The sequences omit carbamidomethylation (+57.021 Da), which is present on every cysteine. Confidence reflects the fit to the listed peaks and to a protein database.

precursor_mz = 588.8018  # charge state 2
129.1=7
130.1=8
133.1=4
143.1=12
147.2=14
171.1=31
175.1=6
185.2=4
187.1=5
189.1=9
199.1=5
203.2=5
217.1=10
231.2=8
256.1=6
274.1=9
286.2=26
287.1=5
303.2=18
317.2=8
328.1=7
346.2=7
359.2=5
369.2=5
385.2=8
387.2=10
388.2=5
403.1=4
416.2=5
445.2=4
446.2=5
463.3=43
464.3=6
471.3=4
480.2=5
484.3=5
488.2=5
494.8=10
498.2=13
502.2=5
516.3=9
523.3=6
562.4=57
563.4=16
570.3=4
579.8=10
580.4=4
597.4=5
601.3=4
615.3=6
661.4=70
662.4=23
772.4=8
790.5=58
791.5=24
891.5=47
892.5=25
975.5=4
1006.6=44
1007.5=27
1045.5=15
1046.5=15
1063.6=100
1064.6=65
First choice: LGDTEVVCGVK
Probability: 99%
PTMs: only the fixed ones; Molecular formula: C49H85N13O18S; Precursor mass error: +2.9 ppm; Share of listed intensity explained: 83%; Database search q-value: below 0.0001; Protein match: Exosome complex component Rrp42 (rrp42, A9A5D0); Position in protein: 54-64; Protein's organism: Nitrosopumilus maritimus; Residues whose order the peaks leave open: G9-V10
Peak annotations: 129.1: y(1)-18; 130.1: y(1)-17; 143.1: a(2); 147.2: y(1); 171.1: b(2); 286.2: b(3); 303.2: y(3); 359.2: a(4); 369.2: b(4)-18; 387.2: b(4); 445.2: y(4)-18; 463.3: y(4); 464.3: y(4) isotope; 488.2: a(5); 494.8: y(9)-18^2; 498.2: b(5)-18; 516.3: b(5); 562.4: y(5); 563.4: y(5) isotope; 579.8: parent-18^2; 597.4: b(6)-18; 615.3: b(6); 661.4: y(6); 662.4: y(6) isotope; 772.4: y(7)-18; 790.5: y(7); 791.5: y(7) isotope; 891.5: y(8); 892.5: y(8) isotope; 1006.6: y(9); 1007.5: y(9) isotope; 1045.5: y(10)-18; 1046.5: y(10)-17; 1063.6: y(10); 1064.6: y(10) isotope

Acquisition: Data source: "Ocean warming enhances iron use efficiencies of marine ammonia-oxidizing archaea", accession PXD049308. This one is from Nitrosopumilus maritimus SCM1. Recorded for this sample: strain: SCM1; material: whole cells; medium: trace metal clean medium with 1 mM ammonia. Digestion protease: trypsin. Source instrument: Orbitrap Fusion. MS2 resolution: low (0.5 m/z tolerance).